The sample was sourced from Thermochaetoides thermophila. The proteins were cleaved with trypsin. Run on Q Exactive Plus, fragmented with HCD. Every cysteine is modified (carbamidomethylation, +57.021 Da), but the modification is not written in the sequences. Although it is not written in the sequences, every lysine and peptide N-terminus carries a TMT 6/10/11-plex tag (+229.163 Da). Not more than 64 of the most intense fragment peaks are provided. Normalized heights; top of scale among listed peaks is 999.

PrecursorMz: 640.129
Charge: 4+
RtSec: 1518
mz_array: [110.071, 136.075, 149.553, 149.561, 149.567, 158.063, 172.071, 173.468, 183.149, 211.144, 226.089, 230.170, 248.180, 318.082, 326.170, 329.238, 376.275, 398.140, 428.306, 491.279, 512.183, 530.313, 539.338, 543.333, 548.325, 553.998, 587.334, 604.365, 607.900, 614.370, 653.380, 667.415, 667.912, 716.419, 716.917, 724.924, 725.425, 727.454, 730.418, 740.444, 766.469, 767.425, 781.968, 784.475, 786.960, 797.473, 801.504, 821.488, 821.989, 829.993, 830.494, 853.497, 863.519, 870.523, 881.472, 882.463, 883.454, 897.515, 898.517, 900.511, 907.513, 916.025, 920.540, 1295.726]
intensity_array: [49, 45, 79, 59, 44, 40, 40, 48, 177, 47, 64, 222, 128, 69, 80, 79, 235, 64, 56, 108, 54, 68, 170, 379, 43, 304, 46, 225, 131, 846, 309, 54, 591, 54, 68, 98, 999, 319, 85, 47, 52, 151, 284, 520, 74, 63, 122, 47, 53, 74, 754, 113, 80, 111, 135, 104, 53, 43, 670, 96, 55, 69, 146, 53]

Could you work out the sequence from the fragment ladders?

From precursor m/z 640.129 and charge 4+, the neutral mass comes to 2556.487 Da.

y series from the C-terminal end, starting value H2O + H+ (19.018):
y1 376.275: +357.257 = K(+229.16)
y2 539.338: +163.063 = Y
y3 653.380: +114.042 = N
y4 766.469: +113.089 = L/I
y5 863.519: +97.050 = P
y6 920.540: +57.021 = G
MH+ - last y ion: 1636.95 = a gap, not read here

b series, N-terminal residue first, counted from a proton (1.007):
b1 329.238: +328.231 = V with the terminal +229.16
b2 428.306: +99.068 = V
b3 543.333: +115.027 = D
b4 614.370: +71.037 = A
b5 727.454: +113.084 = L/I
b6 784.475: +57.021 = G
b7 898.517: +114.042 = N

Given the precursor mass, the b ion at 898.517 and the y ion at 920.540 break bonds that are 739.44 apart: a gap, not read here

Reading, N- to C-terminus: VVDALGN(739.44 Da)GPLNYK (unresolved stretches are given as masses). Read L as L or I.

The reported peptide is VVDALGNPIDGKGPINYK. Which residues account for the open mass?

739.44: PIDGK[TMT6plex], 739.443 by calculation
The peptide's calculated mass is 2556.488 Da.

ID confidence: 99%
Peak annotations: y9++ = 725.425; b4 = 614.370; y11++ = 830.494; b7 = 898.517; y8++ = 667.912; b6 = 784.475; b3 = 543.333; b5 = 727.454; y3 = 653.380; y11+++ = 553.998; y10++ = 781.968; y1 = 376.275; tag ion = 230.170; int PI-CO = 183.149; y2 = 539.338; y6 = 920.540; a7 = 870.523; y5 = 863.519; int PID = 326.170; b1 = 329.238; y13++ = 916.025; y9-NH3++ = 716.917; int DGK = 530.313; int PIDGKG = 797.473; b2 = 428.306; y13-NH3++ = 907.513; y9-H2O++ = 716.419; y11-H2O++ isotope = 821.989; y4 = 766.469; int PIDGK = 740.444; y11-H2O++ = 821.488; int PI = 211.144; int DGKG = 587.334; immonium Y = 136.075; int GN = 172.071